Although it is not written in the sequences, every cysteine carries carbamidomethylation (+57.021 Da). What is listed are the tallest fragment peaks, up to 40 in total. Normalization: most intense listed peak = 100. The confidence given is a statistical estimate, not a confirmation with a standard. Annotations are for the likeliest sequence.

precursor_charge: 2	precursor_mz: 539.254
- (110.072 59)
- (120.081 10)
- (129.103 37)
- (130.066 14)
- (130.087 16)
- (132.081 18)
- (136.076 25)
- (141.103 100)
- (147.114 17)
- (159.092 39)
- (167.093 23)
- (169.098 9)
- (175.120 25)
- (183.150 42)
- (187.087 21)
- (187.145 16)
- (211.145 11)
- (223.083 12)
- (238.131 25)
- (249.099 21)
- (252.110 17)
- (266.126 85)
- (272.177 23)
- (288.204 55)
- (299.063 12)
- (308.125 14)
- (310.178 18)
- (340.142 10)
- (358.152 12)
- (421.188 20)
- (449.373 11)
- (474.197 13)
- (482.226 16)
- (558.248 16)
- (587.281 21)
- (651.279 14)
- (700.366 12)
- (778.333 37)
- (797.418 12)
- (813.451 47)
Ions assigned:
m/z 147.114: y(1) +K
m/z 421.188: y(3) +NC
m/z 558.248: y(4) +H
m/z 778.333: y(6) +GY
m/z 129.103: y(1)-H2O
m/z 130.087: y(1)-NH3
m/z 474.197: y(7)-NH3 2+
m/z 272.177: a(2)
m/z 358.152: internal-GYH
m/z 110.072: Imm-H
m/z 136.076: Imm-Y
m/z 159.092: Imm-W
Proposed peptide: LWGYHNCK
Assignment confidence: fairly confident, 95%
Elemental formula: C49H68N14O12S
Calculated mass: 1076.4862 Da
Matched intensity: 31%
From protein: CD5 molecule like (CD5L, A0A9L0TP99)
Position in protein: 363-370
Protein's organism: Equus caballus
Neutral mass: 1076.493 Da
Residues whose order the peaks leave open: L1-W2, G3-Y4, N6-C7

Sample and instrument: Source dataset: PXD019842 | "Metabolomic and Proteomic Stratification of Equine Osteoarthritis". Source species: Equus caballus. Proteins were cut into peptides with trypsin. MS/MS acquired on Q Exactive.